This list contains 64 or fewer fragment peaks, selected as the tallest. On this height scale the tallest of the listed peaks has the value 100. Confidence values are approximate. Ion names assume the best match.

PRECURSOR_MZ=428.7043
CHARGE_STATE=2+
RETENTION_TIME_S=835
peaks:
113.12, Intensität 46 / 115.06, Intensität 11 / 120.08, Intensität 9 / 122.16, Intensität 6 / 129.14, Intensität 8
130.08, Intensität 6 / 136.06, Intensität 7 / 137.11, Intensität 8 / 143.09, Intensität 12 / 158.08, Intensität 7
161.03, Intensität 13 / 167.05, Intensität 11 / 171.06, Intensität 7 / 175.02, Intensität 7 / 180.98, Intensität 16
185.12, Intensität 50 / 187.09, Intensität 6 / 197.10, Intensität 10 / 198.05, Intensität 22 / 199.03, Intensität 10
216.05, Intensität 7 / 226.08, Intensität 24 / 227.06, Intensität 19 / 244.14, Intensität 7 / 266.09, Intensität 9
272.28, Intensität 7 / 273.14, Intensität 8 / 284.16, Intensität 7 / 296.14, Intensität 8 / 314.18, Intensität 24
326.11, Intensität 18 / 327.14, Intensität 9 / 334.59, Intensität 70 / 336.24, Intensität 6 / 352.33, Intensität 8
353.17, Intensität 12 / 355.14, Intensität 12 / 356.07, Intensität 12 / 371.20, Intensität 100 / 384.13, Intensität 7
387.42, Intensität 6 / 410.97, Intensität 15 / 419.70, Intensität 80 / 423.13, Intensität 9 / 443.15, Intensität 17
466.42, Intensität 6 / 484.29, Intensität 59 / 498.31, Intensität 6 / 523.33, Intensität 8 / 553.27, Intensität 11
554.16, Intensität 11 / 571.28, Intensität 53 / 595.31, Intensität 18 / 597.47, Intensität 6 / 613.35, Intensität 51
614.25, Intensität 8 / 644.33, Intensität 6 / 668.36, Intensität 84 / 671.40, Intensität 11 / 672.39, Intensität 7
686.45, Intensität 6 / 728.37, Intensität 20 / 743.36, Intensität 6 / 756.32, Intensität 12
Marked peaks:
167.05  y1-H2O
185.12  y1
216.05  a2
226.08  b2-H2O
244.14  b2
296.14  y2-H2O
314.18  y2
353.17  y3-H2O
355.14  b3-H2O
356.07  b3-NH3
371.20  y3
419.70  p-H2O^2
484.29  y4
595.31  y5-H2O
613.35  y5
614.25  y5 iso1
644.33  a6
728.37  y6
Suggested sequence: QDELGER[+10.0083], 0.99
Mods: a heavy SILAC label on R7 | Molecular formula: C27[13C]6H55N7[15N]4O15 | Matched intensity: 44% | Species: Homo sapiens | Observed mass: 855.394 Da | Stretches of unproven order: none

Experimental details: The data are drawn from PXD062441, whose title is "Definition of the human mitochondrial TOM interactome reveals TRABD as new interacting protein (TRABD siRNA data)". Sample from Homo sapiens. Sample conditions: strain: HEK293 Flp-In T-REx; material: whole cell lysate; medium: SILAC DMEM high glucose with 10% dialyzed FBS; time: 72 h after siRNA transfection; silac mix: TRABD siRNA versus non-targeting siRNA. Proteins were cut into peptides with trypsin. Tandem mass spectra were obtained on Orbitrap Ascend by means of HCD fragmentation. MS2 resolution: low (0.5 m/z tolerance).